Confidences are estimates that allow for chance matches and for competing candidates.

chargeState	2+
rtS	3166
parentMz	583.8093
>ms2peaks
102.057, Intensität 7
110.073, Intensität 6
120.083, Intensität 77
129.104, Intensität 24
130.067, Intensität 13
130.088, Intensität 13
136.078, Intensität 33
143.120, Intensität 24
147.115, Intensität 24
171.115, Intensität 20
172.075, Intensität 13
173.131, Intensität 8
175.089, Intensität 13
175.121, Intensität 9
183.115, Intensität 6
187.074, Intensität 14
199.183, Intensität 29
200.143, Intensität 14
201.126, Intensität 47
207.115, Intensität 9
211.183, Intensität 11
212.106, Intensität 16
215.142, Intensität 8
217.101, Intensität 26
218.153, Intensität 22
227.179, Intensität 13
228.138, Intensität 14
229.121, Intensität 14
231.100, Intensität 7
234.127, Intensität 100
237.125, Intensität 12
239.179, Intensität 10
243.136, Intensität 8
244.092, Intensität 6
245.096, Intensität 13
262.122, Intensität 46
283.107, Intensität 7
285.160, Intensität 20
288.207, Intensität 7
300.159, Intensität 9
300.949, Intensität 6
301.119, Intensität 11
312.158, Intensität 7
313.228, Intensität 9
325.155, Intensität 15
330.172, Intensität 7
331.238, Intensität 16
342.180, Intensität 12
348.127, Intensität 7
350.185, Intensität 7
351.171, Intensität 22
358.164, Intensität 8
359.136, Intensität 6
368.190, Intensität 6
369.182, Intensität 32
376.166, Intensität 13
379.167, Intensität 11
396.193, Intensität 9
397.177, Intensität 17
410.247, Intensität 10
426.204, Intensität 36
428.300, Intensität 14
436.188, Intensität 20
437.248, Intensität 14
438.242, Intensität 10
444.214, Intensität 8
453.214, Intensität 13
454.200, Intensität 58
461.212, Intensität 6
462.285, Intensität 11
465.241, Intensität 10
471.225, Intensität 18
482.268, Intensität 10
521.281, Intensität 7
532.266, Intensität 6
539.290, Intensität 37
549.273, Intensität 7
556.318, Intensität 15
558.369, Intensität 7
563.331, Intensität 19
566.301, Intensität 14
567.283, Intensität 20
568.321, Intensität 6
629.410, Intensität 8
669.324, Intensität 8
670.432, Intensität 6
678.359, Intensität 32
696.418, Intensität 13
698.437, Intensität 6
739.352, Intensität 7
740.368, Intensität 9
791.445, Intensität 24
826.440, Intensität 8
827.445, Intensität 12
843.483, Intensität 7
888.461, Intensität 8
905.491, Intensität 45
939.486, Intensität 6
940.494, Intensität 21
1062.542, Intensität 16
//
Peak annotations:
  147.115 y1
  218.153 y2
  331.238 y3
  462.285 y4
  563.331 y5
  678.359 y6
  791.445 y7
  905.491 y8
  262.122 b2
  376.166 b3
  129.104 y1-H2O
  130.088 y1-NH3
  200.143 y2-H2O
  201.126 y2-NH3
  313.228 y3-H2O
  888.461 y8-NH3
  245.096 b2-NH3
  359.136 b3-NH3
  234.127 a2
  312.158 int(IN[Deamidated]T-H2O)
  330.172 int(IN[Deamidated]T)
  348.127 int(N[Deamidated]TM)
  444.214 int(NIN[Deamidated]T)
  461.212 int(IN[Deamidated]TM)
  120.083 immonium F
Candidate: NFNIN[Deamidated]TMLAK
Confidence in the match: 0.99
Molecular formula: C51H83N13O16S
Calculated monoisotopic mass: 1165.5801 Da
Intensity explained: 37%
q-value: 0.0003
Measured neutral mass: 1165.604 Da
Order not shown by the fragments: N1-F2

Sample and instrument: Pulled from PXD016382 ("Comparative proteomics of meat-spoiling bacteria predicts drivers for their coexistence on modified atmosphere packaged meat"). Sample details: material: bacterial cells; medium: meat simulation medium; time: exponential growth phase. The peptides come from proteins digested with trypsin. MS instrument: Q Exactive HF-X | fragmentation: HCD.